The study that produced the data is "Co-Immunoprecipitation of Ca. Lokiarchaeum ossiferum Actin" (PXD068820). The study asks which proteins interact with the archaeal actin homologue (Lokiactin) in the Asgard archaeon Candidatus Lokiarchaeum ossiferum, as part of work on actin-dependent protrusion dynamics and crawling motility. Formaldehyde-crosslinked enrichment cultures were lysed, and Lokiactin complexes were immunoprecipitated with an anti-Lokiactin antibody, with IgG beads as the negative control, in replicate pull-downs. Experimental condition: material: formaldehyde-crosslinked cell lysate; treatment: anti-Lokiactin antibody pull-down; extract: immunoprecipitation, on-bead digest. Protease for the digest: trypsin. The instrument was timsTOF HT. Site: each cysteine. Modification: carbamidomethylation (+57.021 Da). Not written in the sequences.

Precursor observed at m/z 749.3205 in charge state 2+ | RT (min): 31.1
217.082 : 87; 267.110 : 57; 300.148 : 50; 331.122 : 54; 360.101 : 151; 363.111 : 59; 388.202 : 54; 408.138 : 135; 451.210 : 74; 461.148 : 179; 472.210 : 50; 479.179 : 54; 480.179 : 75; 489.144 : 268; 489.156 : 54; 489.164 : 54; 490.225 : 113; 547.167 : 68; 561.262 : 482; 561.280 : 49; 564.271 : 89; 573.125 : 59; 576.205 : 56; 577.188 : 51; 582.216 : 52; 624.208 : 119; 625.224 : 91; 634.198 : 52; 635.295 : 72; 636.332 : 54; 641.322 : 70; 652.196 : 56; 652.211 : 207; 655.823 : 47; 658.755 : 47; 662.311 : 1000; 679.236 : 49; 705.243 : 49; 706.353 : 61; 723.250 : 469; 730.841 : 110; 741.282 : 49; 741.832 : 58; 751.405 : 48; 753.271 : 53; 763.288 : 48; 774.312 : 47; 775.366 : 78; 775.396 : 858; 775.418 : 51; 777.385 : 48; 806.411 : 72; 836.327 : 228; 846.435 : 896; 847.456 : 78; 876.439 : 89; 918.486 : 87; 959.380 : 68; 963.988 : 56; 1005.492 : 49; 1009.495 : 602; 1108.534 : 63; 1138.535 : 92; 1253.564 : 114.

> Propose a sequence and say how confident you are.
* DEDEYALTAEGER (near certain)

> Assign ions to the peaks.
490.225  y4
561.262  y5 +A
662.311  y6 +T
775.396  y7 +L
388.202  y7++
846.435  y8 +A
1009.495  y9 +Y
1138.535  y10 +E
1253.564  y11 +D
360.101  b3 +DED
489.144  b4 +E
652.211  b5 +Y
723.250  b6 +A
836.327  b7 +L
472.210  y4-H2O
634.198  b5-H2O
705.243  b6-H2O
217.082  a2
461.148  a4
408.138  internal-DEY
479.179  internal-DEYA